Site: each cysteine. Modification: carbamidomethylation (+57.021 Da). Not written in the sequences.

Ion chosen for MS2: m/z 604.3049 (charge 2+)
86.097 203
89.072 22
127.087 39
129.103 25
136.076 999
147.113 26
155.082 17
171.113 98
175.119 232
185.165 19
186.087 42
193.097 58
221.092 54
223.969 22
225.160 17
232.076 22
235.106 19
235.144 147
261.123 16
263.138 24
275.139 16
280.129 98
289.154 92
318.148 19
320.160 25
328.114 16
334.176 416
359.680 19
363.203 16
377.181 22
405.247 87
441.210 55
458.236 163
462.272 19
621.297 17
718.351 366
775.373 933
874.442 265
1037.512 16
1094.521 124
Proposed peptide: IGYVGPYPADR
Probability: 90%
Other possibilities: nothing close
Mods: none; Elemental formula: C56H82N14O16; Calculated mass: 1206.6033 Da; Precursor mass error: -6.7 ppm; Bond coverage: 8 of 10; Protein: HAD-superfamily hydrolase (BJF96_g6066, A0A2J8D7C1); Taxon: Verticillium dahliae; Neutral mass: 1206.595 Da; Stretches of unproven order: P8-D10
Interpreted peaks: 86.097: imm(L/I); 127.087: int(GP-28); 136.076: imm(Y); 155.082: int(GP); 171.113: b2; 175.119: y1; 193.097: int(GY-28); 221.092: int(GY); 235.144: int(YV-28); 261.123: int(PY); 263.138: int(YV); 320.160: int(GYV); 334.176: b3; 359.680: y6^2; 377.181: int(GYVG); 441.210: y4-17; 458.236: y4; 621.297: y5; 718.351: y6; 775.373: y7; 874.442: y8; 1037.512: y9; 1094.521: y10

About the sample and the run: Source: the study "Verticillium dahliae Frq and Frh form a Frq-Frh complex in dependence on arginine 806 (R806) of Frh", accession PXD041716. Origin (species): Verticillium dahliae JR2. Protease for the digest: trypsin. The measurements were made on Q Exactive HF. Multiply charged fragments may be listed at their singly charged m/z, since the data were charge-deconvoluted.